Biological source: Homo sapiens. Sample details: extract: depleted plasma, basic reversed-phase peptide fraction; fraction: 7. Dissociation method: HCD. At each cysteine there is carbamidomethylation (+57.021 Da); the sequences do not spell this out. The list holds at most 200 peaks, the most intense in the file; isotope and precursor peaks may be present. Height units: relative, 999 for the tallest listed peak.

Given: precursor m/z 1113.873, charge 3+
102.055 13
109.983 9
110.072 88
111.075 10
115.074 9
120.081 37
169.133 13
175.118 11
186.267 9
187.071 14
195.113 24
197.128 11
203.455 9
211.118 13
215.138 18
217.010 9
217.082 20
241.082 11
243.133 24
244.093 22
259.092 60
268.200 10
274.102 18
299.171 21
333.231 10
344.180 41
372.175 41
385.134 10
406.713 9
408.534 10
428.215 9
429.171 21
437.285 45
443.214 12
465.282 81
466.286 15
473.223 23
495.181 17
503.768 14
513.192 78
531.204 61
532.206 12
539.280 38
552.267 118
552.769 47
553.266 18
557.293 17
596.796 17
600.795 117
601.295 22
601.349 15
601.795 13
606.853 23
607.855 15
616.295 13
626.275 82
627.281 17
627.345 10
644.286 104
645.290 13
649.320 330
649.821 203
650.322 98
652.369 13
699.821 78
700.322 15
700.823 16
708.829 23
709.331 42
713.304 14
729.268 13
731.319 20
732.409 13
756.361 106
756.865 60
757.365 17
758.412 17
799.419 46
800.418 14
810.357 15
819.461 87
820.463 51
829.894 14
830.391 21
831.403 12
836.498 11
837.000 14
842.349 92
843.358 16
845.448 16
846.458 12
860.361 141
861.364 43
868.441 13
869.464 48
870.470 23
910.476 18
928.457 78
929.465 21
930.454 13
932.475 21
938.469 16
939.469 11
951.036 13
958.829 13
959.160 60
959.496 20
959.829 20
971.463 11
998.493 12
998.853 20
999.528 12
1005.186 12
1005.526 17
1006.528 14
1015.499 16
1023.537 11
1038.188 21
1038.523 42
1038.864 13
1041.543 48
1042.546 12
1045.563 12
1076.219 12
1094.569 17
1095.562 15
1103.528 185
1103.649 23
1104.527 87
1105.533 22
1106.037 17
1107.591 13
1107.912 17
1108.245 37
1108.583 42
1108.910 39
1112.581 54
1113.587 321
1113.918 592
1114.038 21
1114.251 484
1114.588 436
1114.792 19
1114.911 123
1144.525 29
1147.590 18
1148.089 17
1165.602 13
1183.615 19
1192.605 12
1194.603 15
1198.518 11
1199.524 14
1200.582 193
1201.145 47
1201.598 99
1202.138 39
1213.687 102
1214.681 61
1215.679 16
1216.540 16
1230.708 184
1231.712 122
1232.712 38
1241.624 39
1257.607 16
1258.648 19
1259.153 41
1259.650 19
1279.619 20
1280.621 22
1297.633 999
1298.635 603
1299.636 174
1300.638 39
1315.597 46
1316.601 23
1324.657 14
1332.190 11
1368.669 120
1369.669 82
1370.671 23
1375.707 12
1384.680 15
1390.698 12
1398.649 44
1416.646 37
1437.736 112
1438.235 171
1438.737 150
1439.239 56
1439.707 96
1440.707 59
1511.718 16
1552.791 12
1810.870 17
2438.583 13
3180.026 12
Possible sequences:
- TDGEGALSEPSATVTIEELAAPPPPVLMHHGES | almost certain
PTMs: none; Molecular formula: C144H227N37O52S; Backbone bonds with an ion: 18 of 32; From protein: Alpha-1B-glycoprotein (A1BG, P04217); Protein positions: 186-218; Organism: Homo sapiens; Order not fixed by the main ion series: T1-D2, E4-A6, P10-T13, P24-V26, L27-H29, H30-S33
Matched peaks:
102.055  immonium E
110.072  immonium H
111.075  immonium H isotope
169.133  internal PV-CO
187.071  internal GE
195.113  internal PP
197.128  internal PV
215.138  internal TI
217.082  b2
241.082  internal EE-H2O
243.133  internal IE
244.093  internal GEG
259.092  internal EE
274.102  b3
344.180  internal TIE
372.175  internal IEE
385.134  b4-H2O
429.171  y4
443.214  internal EELA
473.223  internal TIEE
513.192  b6-H2O
531.204  b6
532.206  b6 isotope
552.267  y10(2+)
552.769  y10(2+) isotope
553.266  y10(2+) 2nd isotope
557.293  internal PSATVT
600.795  y11(2+)
601.295  y11(2+) isotope
601.795  y11(2+) 2nd isotope
616.295  a7
626.275  b7-H2O
627.281  b7-H2O isotope
644.286  b7
645.290  b7 isotope
649.320  y12(2+)
649.821  y12(2+) isotope
650.322  y12(2+) 2nd isotope
713.304  b8-H2O
731.319  b8
810.357  y7
842.349  b9-H2O
843.358  b9-H2O isotope
860.361  b9
861.364  b9 isotope
1103.528  y10
1104.527  y10 isotope
1105.533  y10 2nd isotope
1198.518  b13-H2O
1199.524  b13-H2O isotope
1200.582  y11
1216.540  b13
1279.619  y12-H2O
1280.621  y12-H2O isotope
1297.633  y12
1298.635  y12 isotope
1299.636  y12 2nd isotope
1300.638  y12 3rd isotope
1315.597  b14
1316.601  b14 isotope
1368.669  y13
1369.669  y13 isotope
1370.671  y13 2nd isotope
1416.646  b15
1439.707  y14
1440.707  y14 isotope
1511.718  b16-H2O
1552.791  y15
1810.870  y17